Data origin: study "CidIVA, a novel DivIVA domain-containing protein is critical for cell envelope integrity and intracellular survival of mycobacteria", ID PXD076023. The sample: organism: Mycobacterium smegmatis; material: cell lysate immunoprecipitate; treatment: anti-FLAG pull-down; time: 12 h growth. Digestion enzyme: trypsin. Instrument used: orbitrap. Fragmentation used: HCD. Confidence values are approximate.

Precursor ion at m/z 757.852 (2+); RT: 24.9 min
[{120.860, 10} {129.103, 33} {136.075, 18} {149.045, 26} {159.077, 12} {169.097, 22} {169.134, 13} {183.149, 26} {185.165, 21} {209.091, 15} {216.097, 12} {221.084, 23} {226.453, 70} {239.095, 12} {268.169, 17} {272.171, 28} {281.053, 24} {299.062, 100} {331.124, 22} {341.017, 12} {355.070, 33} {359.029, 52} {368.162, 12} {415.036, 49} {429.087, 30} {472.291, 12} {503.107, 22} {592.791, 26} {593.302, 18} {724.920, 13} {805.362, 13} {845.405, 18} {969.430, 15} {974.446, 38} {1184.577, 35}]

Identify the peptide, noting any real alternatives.
1. TGGDPIEEEDTVPR	99%

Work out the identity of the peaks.
159.077 is b2+, 216.097 is b3+, 272.171 is y2+, 331.124 is b4+, 472.291 is y4+, 592.791 is y10++, 845.405 is y7+, 974.446 is y8+, 1184.577 is y10+